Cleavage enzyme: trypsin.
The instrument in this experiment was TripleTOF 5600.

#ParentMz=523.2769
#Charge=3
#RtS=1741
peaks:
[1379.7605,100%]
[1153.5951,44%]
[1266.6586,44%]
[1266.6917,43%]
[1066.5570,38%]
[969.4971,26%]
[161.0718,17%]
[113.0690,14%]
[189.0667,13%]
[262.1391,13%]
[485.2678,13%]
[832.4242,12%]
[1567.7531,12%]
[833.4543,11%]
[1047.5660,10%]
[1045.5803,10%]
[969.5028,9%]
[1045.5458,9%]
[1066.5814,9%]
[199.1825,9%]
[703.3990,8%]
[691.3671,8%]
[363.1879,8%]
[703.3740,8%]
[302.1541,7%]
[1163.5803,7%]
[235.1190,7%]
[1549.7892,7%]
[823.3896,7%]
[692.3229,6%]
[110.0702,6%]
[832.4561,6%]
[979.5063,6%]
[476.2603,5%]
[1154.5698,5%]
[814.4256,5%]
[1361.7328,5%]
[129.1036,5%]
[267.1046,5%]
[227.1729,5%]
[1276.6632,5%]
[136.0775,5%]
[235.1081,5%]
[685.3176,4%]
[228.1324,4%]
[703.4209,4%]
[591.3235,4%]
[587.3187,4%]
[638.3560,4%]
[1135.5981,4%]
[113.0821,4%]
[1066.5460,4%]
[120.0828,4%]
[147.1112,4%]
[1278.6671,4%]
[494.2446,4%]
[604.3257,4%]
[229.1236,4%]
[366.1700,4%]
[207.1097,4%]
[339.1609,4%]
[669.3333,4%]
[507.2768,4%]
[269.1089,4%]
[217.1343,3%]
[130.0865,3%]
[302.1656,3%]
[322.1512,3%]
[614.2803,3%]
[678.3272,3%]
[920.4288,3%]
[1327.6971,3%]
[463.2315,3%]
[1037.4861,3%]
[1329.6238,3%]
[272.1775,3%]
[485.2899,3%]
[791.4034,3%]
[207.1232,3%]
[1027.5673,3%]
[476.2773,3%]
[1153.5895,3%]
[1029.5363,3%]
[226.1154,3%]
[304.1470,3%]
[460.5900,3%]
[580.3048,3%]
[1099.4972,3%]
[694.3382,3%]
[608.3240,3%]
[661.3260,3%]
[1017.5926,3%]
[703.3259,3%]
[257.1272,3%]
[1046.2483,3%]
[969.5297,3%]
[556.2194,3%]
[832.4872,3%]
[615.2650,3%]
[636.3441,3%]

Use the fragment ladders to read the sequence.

The precursor m/z of 523.2769 at charge 3+ translates to a neutral mass of 1566.809 Da.

Series: y; read from: C-terminus; start: water plus a proton (19.018):
y1 147.1112: +128.0934 = K
y2 262.1391: +115.0279 = D
y3 363.1879: +101.0488 = T
y4 476.2773: +113.0894 = L/I
y5 604.3257: +128.0484 = Q
y6 703.3990: +99.0733 = V
y7 832.4561: +129.0571 = E
y8 969.5028: +137.0467 = H
y9 1066.5570: +97.0542 = P
y10 1153.5895: +87.0325 = S
y11 1266.6586: +113.0691 = L/I
y12 1379.7605: +113.1019 = L/I
The gap from the last y ion to the whole peptide (MH+) is 188.06, which corresponds to possibly G + M

With a proton (1.007) as the starting point, the b ladder from the N-terminus reads:
b2 189.0667: +188.0594 = possibly G + M
b3 302.1541: +113.0874 = L/I

Reading, N- to C-terminus: [gap 188.0594]LLSPHEVQLTDK (unresolved stretches are given as masses). I and L are not distinguished.

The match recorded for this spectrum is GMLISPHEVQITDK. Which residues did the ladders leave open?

- GM: calculated 188.062, observed 188.0594
Calculated mass 1566.808 Da; observed 1566.809 Da.

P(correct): 99%
Fragment annotation: y12+ (1379.76); y11+ (1266.66); y9+ (1066.56); a2+ (161.07); b2+ (189.07); y2+ (262.14); y8+ (969.50); y6+ (703.40); y3+ (363.19); b3+ (302.15); H immonium (110.07); y7+ (832.46); y7-H2O+ (814.43); y12-H2O+ (1361.73); y1-H2O+ (129.10); y1+ (147.11); y5+ (604.33); y1-NH3+ (130.09); internal SPH (322.15); internal PHEV (463.23); y4+ (476.28); y10+ (1153.59); y12+++ (460.59)